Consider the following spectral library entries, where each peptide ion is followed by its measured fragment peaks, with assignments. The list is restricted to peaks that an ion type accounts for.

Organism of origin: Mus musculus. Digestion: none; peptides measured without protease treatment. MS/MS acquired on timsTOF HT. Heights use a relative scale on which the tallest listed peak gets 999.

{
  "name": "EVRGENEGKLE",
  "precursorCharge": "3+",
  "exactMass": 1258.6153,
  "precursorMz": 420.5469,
  "m_z": [261.142, 299.208, 343.171, 367.209, 389.239, 414.244, 424.231, 428.249, 442.241, 446.261, 457.218, 507.258, 543.288, 553.273, 557.291, 571.284, 575.306, 667.317, 685.327, 853.385],
  "i": [117, 118, 125, 500, 250, 70, 999, 148, 177, 705, 70, 129, 347, 673, 284, 358, 278, 649, 466, 112],
  "assignment": ["y_2", "internal GKL", "internal RGE", "b_3-H2O", "y_3", "a_4", "b_4-H2O", "y_4-H2O", "b_4", "y_4", "internal RGEN", "y_9-H2O(2+)", "a_5", "b_5-H2O", "y_5-H2O", "b_5", "y_5", "b_6-H2O", "b_6", "b_8-H2O"]
}
Confidence: 0.99

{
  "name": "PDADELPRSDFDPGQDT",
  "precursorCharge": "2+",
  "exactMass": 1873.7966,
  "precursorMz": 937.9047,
  "m_z": [358.160, 363.155, 398.169, 399.154, 517.227, 528.196, 613.280, 632.257, 641.279, 820.867, 878.378, 894.438, 895.435, 928.896, 929.401, 1119.481, 1234.522, 1358.580, 1359.582],
  "i": [35, 69, 158, 58, 999, 28, 44, 37, 161, 120, 166, 29, 30, 83, 200, 28, 85, 72, 78],
  "assignment": ["internal DEL", "y_3", "internal DPGQ", "b_4", "y_5", "b_5", "b_11-H2O(2+)", "y_6", "b_6", "b_15(2+)", "b_16(2+)", "b_8", "b_8 iso1", "parent-H2O(2+)", "parent-NH3(2+)", "y_10-H2O", "y_11", "b_12", "b_12 iso1"]
}
Confidence: 0.99